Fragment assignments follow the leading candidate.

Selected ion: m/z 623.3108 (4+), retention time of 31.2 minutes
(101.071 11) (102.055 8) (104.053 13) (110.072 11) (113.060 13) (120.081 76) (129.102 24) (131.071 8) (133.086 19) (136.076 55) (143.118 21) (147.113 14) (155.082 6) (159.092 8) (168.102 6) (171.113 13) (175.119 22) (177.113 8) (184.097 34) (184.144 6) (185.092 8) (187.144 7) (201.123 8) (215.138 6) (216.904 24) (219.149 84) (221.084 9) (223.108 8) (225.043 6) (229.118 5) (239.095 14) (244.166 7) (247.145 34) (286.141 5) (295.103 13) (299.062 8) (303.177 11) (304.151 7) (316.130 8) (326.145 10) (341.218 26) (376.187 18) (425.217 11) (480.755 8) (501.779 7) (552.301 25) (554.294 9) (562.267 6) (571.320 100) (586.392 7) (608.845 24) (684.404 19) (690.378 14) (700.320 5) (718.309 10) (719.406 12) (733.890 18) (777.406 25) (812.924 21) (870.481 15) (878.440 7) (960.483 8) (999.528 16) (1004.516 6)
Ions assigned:
mz,ion
175.119,y_1
501.779,y_8²⁺
552.301,y_9²⁺
608.845,y_10²⁺
690.378,y_11²⁺
733.890,y_12²⁺
777.406,y_13²⁺
812.924,y_14²⁺
878.440,y_15²⁺
718.309,b_6-NH3
101.071,a_1
102.055,imm E
104.053,imm M
136.076,imm Y
159.092,imm W
Best match: QSNNKYMASSYLTLTARAWER, 90%
Modified residues: none
Calculated mass: 2489.2121 Da
Bond coverage: 9 of 20
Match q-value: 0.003
Order taken from the database: Q1-Y6, L14-E20

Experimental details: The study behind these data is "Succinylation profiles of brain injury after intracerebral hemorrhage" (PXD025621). The analysed material came from Mus musculus. Sample conditions: strain: C57BL/6; material: brain tissue; treatment: sham (saline injection); time: 3 days after surgery; extract: succinyllysine-enriched peptides. Enzymatic digestion was performed using trypsin. Instrument: Q Exactive HF (fragmentation by HCD).